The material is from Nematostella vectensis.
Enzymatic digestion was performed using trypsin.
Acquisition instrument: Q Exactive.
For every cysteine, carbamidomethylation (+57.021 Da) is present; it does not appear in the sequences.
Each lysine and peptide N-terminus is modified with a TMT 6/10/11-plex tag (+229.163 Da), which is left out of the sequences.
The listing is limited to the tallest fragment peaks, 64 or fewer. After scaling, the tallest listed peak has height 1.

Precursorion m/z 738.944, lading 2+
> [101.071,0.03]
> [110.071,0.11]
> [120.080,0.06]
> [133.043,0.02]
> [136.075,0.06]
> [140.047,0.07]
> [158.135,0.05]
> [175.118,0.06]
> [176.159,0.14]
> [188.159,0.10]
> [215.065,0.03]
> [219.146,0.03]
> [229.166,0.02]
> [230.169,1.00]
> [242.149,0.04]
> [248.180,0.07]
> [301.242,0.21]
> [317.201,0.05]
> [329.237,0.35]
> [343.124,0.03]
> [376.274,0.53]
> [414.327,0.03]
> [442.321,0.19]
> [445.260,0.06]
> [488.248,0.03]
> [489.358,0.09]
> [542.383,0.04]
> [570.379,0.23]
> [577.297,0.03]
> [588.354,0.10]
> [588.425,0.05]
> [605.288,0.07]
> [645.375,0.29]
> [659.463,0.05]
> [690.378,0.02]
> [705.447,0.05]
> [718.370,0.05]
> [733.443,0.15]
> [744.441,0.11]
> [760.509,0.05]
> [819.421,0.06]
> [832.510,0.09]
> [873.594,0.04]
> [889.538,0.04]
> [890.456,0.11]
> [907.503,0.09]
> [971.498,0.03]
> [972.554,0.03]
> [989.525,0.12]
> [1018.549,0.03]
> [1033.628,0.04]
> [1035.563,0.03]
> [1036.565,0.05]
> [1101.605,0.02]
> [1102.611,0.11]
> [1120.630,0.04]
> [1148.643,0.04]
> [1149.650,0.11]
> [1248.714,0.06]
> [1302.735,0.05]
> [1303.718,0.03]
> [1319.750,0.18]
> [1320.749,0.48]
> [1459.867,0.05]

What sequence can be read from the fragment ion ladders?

Precursor m/z = 738.944, charge = 2+, neutral mass = 1475.873 Da.

The y-ion series, read from the C-terminus, with a start of 19.018 (water plus a proton):
y1 376.274: +357.256 = K(+229.16)
y3 588.354: +212.080 = maybe D + P; order not shown
y4 645.375: +57.021 = G
y5 744.441: +99.066 = V
y6 907.503: +163.062 = Y
y7 1035.563: +128.060 = Q
y8 1148.643: +113.080 = L/I
Intact peptide (MH+) less the final y ion: 328.24 = V with the terminal +229.16

b series from the N-terminal end, starting value H+ (1.007):
b1 329.237: +328.230 = V with the terminal +229.16
b2 442.321: +113.084 = L/I
b3 570.379: +128.058 = Q
b4 733.443: +163.064 = Y
b5 832.510: +99.067 = V
b6 889.538: +57.028 = G
b8 1101.605: +212.067 = maybe D + P; order not shown
Remainder from the last b ion to MH+ minus water: 357.27 = K(+229.16)

Result: VLQYVG<212.067>K, incomplete where a mass is shown. Each L may be isoleucine.

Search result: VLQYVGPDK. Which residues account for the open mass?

212.067 Da is PD, whose residues add up to 212.080.
Peptide mass: 1475.875 Da (calculated).

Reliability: secure
Ions assigned: 101.07 -> immonium Q, 136.08 -> immonium Y, 230.17 -> intact tag, 242.15 -> internal LQ, 301.24 -> a1, 329.24 -> b1, 376.27 -> y1, 414.33 -> a2, 442.32 -> b2, 542.38 -> a3, 570.38 -> b3, 588.35 -> y3, 645.38 -> y4, 705.45 -> a4, 733.44 -> b4, 744.44 -> y5, 832.51 -> b5, 889.54 -> b6, 907.50 -> y6, 1035.56 -> y7, 1101.61 -> b8, 1148.64 -> y8